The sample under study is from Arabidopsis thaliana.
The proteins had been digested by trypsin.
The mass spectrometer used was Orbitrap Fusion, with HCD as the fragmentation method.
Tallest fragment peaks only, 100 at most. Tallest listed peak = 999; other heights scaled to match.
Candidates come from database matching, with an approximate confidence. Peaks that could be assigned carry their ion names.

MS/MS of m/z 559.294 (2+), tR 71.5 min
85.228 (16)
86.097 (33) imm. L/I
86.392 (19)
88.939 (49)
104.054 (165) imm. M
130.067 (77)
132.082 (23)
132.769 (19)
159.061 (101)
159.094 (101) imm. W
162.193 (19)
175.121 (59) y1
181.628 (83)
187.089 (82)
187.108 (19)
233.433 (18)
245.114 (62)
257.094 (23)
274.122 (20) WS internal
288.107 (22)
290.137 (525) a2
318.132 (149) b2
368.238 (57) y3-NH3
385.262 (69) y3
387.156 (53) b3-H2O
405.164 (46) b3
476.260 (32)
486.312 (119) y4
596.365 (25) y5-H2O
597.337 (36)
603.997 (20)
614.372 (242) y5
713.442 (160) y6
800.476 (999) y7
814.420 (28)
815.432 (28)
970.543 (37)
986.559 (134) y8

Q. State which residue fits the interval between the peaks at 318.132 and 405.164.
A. Gap: 87.032 | Match: serine (S) | Residue mass: 87.032

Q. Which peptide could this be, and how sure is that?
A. MWSVQTPLR
Certainty: 0.99

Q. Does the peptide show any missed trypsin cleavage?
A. No, none.

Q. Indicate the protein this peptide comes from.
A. DExH-box ATP-dependent RNA helicase DExH12 (BRR2A, Q9SYP1), residues 1146 to 1154; number of other genes with the same peptide: 3.

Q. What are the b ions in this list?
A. b2 and b3.